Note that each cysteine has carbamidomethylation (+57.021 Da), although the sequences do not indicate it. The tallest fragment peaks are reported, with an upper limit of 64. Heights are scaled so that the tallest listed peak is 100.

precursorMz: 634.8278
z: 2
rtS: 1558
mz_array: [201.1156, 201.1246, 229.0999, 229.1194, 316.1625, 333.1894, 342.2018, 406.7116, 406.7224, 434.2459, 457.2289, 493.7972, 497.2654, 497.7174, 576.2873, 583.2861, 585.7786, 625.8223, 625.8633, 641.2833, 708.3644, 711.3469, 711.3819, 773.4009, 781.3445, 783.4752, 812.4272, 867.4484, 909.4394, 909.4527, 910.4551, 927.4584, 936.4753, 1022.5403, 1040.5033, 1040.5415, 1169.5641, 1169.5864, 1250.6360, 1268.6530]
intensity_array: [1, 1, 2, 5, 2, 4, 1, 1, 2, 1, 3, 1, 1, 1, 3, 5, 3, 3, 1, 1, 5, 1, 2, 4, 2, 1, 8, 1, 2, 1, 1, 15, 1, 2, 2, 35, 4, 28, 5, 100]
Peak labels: 333.1894 y2 +WK, 583.2861 y4 +SY, 711.3819 y5 +K, 812.4272 y6 +T, 406.7224 y6²⁺, 927.4584 y7 +D, 1040.5415 y8 +L, 1169.5864 y9 +E, 229.1194 b2 +VE, 342.2018 b3 +L, 457.2289 b4 +D, 773.4009 b7 +TKS, 936.4753 b8 +Y, 316.1625 y2-NH3, 909.4527 y7-H2O, 1022.5403 y8-H2O, 576.2873 y9-H2O²⁺, 201.1246 a2, 625.8223 parent-H2O²⁺, 1268.6530 parent, 910.4551 y7-H2O M+1
Peptide call: VELDTKSYWK 0.99
Modifications: none
Elemental formula: C59H89N13O18
Error: -3.0 ppm
Bonds covered: 8 of 9
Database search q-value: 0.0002
Residues whose order the peaks leave open: W9-K10

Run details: The sample was taken from Mus musculus. The proteins underwent trypsin digestion. Data acquired on timsTOF Pro.